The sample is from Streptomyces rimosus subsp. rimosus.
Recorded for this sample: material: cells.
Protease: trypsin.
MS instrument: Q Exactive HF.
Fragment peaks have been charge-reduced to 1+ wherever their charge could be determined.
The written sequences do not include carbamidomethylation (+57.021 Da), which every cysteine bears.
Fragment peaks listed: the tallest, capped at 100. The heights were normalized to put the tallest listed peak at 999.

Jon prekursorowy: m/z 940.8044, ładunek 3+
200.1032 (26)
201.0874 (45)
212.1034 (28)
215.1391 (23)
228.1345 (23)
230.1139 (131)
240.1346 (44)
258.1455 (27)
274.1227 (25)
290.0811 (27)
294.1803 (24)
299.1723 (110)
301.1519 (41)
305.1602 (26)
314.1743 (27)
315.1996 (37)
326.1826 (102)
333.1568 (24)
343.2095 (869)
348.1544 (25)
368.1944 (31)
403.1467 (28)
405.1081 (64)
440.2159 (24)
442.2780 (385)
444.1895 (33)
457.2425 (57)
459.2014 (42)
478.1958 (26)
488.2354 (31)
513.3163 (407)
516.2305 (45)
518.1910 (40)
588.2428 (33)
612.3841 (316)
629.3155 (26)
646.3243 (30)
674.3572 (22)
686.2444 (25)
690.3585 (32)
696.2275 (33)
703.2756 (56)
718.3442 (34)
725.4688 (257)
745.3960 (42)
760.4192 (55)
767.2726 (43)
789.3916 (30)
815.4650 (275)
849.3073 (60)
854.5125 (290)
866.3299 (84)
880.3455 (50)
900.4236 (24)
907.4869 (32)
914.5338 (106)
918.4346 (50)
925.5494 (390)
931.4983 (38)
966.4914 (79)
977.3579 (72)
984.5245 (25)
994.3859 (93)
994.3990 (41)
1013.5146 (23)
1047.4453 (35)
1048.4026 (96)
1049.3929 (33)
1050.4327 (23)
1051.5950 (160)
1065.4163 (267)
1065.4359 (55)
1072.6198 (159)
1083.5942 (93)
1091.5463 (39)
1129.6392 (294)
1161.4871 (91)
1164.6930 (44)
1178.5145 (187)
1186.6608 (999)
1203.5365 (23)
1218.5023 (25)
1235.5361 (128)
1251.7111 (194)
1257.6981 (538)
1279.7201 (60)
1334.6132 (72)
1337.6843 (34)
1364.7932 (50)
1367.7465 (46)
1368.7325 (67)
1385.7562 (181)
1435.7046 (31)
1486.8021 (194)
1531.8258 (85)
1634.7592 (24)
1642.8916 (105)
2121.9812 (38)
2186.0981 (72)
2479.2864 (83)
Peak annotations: y3 at 343.2095 | y4 at 442.2780 | y5 at 513.3163 | y6 at 612.3841 | y7 at 725.4688 | y8 at 854.5125 | y9 at 925.5494 | y10 at 1072.6198 | y11 at 1129.6392 | y12 at 1186.6608 | y13 at 1257.6981 | y14 at 1385.7562 | y15 at 1486.8021 | y17 at 1642.8916 | b3 at 299.1723 | b4 at 459.2014 | b5 at 588.2428 | b6 at 703.2756 | b7 at 866.3299 | b8 at 994.3990 | b9 at 1065.4359 | b10 at 1178.5145 | b11 at 1235.5361 | b12 at 1334.6132 | b15 at 1634.7592 | y3-NH3 at 326.1826 | y14-H2O at 1367.7465 | y14-NH3 at 1368.7325 | b6-NH3 at 686.2444 | b7-NH3 at 849.3073 | b8-NH3 at 977.3579 | b9-NH3 at 1048.4026 | b10-NH3 at 1161.4871 | b11-NH3 at 1218.5023 | internal-QA at 200.1032 | internal-AE at 201.0874 | internal-TQ-H2O at 212.1034 | internal-NL at 228.1345 | internal-TQ at 230.1139 | internal-GVT-H2O at 240.1346 | internal-GVT at 258.1455 | internal-LC at 274.1227 | internal-CE at 290.0811 | internal-TQA at 301.1519 | internal-AEL at 314.1743 | internal-AGGF at 333.1568 | internal-FAE at 348.1544 | internal-CED at 405.1081 | internal-DYQA at 478.1958 | internal-LCED at 518.1910
What it could be:
1. ANLCEDYQAIGVTQAGGFAELVAVPAR, probability 0.99
Modifications: only the fixed ones; Elemental formula: C123H194N34O40S; Protein match: 2-deoxy-scyllo-inosamine dehydrogenase (tdh, A0ABY3Z938); Protein positions: 100-126; Species: Streptomyces rimosus; Precursor neutral mass: 2819.391 Da; Stretches of unproven order: A1-L3, P25-R27